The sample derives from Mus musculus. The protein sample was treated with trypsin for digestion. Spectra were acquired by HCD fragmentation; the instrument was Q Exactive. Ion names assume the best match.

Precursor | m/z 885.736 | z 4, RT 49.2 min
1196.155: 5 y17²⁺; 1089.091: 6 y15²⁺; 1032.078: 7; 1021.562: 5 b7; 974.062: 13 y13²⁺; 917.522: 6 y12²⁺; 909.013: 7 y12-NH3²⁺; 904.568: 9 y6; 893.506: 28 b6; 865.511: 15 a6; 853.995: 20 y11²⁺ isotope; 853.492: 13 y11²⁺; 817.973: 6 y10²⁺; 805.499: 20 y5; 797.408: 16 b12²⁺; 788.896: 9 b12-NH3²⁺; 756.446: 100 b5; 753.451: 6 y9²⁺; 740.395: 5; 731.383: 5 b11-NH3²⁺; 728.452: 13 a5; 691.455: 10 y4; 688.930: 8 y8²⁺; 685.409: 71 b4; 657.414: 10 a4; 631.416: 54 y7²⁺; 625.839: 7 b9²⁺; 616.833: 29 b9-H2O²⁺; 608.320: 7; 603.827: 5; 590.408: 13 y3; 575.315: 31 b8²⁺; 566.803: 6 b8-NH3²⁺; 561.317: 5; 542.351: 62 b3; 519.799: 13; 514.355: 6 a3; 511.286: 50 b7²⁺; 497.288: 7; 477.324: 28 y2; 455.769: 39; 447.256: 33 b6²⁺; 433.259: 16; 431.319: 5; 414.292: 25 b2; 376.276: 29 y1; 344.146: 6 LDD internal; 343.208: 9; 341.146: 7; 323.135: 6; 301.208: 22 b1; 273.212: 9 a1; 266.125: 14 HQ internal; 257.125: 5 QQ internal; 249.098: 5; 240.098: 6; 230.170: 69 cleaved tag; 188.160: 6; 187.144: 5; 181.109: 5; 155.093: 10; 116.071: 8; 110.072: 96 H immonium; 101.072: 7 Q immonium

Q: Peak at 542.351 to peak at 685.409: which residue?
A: Gap of 143.058 observed, consistent with residue mass 143.058 for glutamate (E) with methylation.

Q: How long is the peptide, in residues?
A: Its length is 25 residues.

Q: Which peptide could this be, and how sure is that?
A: (tmt)-ALQE(me)AHQQTLDDLQAEEDK(tmt)VNTLTK(tmt) (confidence 0.90)

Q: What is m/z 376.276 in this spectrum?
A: mz=376.276; ion=y1; description=the last residue (K), charge 1+

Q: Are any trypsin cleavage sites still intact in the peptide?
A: 1 missed: after K19.

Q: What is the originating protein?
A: Myosin-2 (Myh2, G3UW82), residues 1005 to 1029 (not unique: other genes encoding it, 3).

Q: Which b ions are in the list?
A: b1, b2, b3, b4, b5, b6, b7, b8, b9 and b12.